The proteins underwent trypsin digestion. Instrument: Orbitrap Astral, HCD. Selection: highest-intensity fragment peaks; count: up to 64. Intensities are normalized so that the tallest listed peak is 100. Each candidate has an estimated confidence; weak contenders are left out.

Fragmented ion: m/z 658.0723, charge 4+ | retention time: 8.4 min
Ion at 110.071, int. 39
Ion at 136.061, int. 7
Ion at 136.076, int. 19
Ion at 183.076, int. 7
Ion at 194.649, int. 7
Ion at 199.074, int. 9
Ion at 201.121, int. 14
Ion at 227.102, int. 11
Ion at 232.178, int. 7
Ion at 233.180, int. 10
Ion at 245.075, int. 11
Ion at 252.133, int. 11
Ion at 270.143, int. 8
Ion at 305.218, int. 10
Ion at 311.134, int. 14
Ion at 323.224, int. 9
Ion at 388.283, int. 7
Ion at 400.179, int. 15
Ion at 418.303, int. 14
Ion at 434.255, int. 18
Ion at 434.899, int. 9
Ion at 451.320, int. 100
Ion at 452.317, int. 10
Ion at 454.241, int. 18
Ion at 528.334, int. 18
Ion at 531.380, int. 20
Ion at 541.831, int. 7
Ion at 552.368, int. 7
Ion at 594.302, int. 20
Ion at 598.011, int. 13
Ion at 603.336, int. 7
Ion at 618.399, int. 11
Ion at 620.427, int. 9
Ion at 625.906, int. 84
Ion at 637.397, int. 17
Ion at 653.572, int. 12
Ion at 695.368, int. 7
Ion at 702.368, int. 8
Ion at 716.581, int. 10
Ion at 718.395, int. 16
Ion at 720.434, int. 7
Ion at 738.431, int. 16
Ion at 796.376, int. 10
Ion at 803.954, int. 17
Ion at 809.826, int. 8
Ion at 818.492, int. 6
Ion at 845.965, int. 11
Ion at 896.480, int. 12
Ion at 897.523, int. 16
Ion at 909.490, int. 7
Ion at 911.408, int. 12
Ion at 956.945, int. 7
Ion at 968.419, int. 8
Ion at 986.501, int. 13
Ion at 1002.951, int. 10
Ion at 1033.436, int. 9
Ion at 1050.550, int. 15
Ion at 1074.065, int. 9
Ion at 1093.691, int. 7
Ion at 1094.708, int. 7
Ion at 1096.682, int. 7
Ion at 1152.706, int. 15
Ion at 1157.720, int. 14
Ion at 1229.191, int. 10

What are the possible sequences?
#1 [+304.2071]-EPGEYAVHIMC[+57.0215]DDEDIK[+304.2071] [99%]

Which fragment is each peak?
imm(H) at 110.071, imm(Y) at 136.076, b1 at 434.255, y1 at 451.320, b8²⁺ at 594.302, parent-H2O⁴⁺ at 653.572, b11²⁺ at 796.376, b13²⁺ at 911.408, y13²⁺ at 956.945, b15²⁺ at 1033.436, b7 at 1050.550